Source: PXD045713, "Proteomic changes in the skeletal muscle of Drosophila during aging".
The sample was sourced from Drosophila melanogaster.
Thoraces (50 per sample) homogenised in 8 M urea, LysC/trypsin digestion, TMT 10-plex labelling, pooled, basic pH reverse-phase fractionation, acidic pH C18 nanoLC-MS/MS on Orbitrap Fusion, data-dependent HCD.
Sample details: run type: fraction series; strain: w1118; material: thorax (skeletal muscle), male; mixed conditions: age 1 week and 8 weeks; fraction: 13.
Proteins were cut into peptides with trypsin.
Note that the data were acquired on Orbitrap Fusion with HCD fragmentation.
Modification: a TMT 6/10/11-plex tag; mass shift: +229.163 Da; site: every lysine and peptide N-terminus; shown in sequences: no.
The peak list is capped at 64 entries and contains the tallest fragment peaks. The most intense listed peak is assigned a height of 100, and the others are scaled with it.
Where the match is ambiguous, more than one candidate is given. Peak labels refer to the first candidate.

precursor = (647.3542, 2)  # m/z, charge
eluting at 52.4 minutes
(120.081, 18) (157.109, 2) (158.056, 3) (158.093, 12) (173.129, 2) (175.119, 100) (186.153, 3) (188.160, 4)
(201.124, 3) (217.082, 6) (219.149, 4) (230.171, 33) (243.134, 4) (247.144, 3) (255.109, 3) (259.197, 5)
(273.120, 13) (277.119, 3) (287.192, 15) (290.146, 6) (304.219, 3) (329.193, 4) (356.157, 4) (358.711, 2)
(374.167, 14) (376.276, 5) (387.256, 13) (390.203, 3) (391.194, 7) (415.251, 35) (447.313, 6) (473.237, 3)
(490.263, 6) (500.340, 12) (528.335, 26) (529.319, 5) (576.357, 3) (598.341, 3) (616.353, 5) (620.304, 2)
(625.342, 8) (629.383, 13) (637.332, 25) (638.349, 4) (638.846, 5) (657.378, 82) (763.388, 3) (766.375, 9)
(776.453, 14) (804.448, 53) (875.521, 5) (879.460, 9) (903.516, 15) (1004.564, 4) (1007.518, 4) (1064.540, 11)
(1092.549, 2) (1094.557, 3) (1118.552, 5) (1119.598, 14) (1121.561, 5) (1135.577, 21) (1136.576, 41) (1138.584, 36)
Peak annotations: 175.119: y1, 290.146: y2, 391.194: y3, 490.263: y4, 637.332: y5, 766.375: y6, 879.460: y7, 1007.518: y8, 287.192: b1, 415.251: b2, 528.335: b3, 657.378: b4, 804.448: b5, 903.516: b6, 1004.564: b7, 1119.598: b8, 157.109: y1-H2O, 158.093: y1-NH3, 273.120: y2-NH3, 374.167: y3-NH3, 473.237: y4-NH3, 620.304: y5-NH3, 259.197: a1, 387.256: a2, 500.340: a3, 629.383: a4, 776.453: a5, 875.521: a6, 638.349: parent-H2O++, 638.846: parent-NH3++, 173.129: VT-CO internal, 201.124: VT internal, 217.082: TD internal, 219.149: FV-CO internal, 243.134: LE internal, 247.144: FV internal, 277.119: EF internal, 390.203: LEF internal, 120.081: Imm-F, 230.171: intact tag
Potential peptides:
#1 GQLEFVTDR | confident, 99%
PTMs: only the fixed ones | Elemental formula: C54[13C]4H93N14[15N]O18 | Calculated monoisotopic mass: 1292.6928 Da | Precursor error: +0.8 ppm | Share of listed intensity explained: 76% | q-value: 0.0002 | Protein: Glutamate synthase [NADH] (Glts, M9NFH8)
Probable co-eluting peptide: ALDSM[Oxidation]QASLEAEAK [z=3] - 376.276: y1, 447.313: y2, 529.319: b3, 576.357: y3, 616.353: b4, 763.388: b5